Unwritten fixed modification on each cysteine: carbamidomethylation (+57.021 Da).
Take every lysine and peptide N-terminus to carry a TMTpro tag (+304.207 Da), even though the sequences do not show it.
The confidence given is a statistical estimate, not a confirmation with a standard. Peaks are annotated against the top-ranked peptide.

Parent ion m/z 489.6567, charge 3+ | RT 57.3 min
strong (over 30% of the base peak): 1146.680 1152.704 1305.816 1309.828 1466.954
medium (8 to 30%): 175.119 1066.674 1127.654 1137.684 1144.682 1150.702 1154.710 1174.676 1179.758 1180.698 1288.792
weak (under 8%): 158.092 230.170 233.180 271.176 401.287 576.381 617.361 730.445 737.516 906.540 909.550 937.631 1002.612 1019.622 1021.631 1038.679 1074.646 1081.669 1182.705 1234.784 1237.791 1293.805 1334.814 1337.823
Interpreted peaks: y1 +R 175.119, y3 +LL 401.287, y5 +SE 617.361, y6 +L 730.445, b1 +K 737.516, b3 +LS 937.631, b4 +E 1066.674, b5 +L 1179.758, y1-NH3 158.092, y2-NH3 271.176, a4 1038.679, precursor 1466.954
Matches:
1) KLSELLR | 85%
2) something else | 15%
Elemental formula: C54[13C]14H121N13[15N]4O17 | Monoisotopic mass: 1465.9477 Da | Matched intensity: 25% | Cleavages seen: 6 of 6

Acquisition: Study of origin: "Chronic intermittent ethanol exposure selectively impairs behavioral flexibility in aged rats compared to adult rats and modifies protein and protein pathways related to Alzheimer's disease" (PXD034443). The sample originates from Rattus norvegicus. Sample details: material: hippocampus; time: aged (70 weeks old at start); tmt mix: ethanol gavage and water gavage rats; fraction: 20. The sample was digested using trypsin. Source instrument: Q Exactive HF.